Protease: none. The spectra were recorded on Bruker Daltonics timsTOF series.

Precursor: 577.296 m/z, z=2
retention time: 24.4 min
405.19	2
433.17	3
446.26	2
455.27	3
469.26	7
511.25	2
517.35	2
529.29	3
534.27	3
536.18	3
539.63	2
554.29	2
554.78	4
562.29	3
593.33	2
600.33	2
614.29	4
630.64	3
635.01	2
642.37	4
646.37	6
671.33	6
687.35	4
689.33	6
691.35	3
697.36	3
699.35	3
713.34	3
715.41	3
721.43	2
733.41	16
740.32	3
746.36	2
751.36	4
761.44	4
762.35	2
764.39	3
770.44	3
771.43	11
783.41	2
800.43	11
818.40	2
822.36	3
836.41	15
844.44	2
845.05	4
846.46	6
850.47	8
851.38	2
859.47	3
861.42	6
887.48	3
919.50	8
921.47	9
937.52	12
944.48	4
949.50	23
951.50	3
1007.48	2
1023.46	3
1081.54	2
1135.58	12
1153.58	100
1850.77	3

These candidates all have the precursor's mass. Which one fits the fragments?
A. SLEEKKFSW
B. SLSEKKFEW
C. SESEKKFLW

C, SESEKKFLW. b and y ions that find a matching peak: 2 for A, 1 for B and 9 for C.

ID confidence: 0.99
Fragment ions:
593.33  y4
721.43  y5
850.47  y6
937.52  y7
469.26  y7++
433.17  b4
689.33  b6
836.41  b7
949.50  b8
919.50  y7-H2O
671.33  b6-H2O
818.40  b7-H2O
1153.58  p
517.35  internal KKFL